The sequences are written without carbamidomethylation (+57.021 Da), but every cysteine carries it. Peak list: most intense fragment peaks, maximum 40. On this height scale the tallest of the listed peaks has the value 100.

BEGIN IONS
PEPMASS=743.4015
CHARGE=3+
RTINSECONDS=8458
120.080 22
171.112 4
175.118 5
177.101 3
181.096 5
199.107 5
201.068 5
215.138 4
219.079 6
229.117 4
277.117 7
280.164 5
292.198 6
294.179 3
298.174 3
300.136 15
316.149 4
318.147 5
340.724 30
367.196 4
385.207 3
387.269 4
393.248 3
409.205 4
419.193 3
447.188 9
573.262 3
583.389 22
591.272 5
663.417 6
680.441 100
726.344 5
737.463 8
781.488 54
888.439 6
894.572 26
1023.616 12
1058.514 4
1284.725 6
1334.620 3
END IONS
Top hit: MSVQ(+0.98)PTVSLGGFEITPPVVLR
Est. probability: 99%
Modifications: deamidation on Q4
Precursor error: -4.3 ppm
Matched intensity: 92%
Bond coverage: 12 of 20
From protein: Nucleophosmin (NPM1, P06748)
Protein positions: 81-101
Precursor neutral mass: 2227.183 Da
Order not fixed by the main ion series: M1-S2, P5-L9, P17-V18, V19-L20
Marked peaks:
mz,ion
680.441,y6+
781.488,y7+
340.724,y6++
894.572,y8+
583.389,y5+
120.080,imm. F
300.136,b3-H2O+
1023.616,y9+
447.188,b4+
277.117,int. FE
219.079,b2+
292.198,y5++
663.417,y6-NH3+
1284.725,y12+
318.147,b3+
175.118,y1+
726.344,b7-H2O+
280.164,int. PTV-H2O
201.068,b2-H2O+
181.096,int. PT-H2O
199.107,int. PT
1058.514,b11+
387.269,y3+
316.149,int. SVQ(+0.98)
171.112,int. LG
215.138,int. IT
229.117,int. VQ(+0.98)
1334.620,b13+
385.207,int. PTVS
393.248,int. PPVV
419.193,a4+
298.174,int. PTV
294.179,int. PPV

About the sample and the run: The biological material was derived from Homo sapiens. Sample conditions: run type: fraction series; strain: HEK293; material: cells; dose: 1 mg peptide; fraction: 03. The peptides result from digestion with trypsin. Peptide fragmentation: HCD.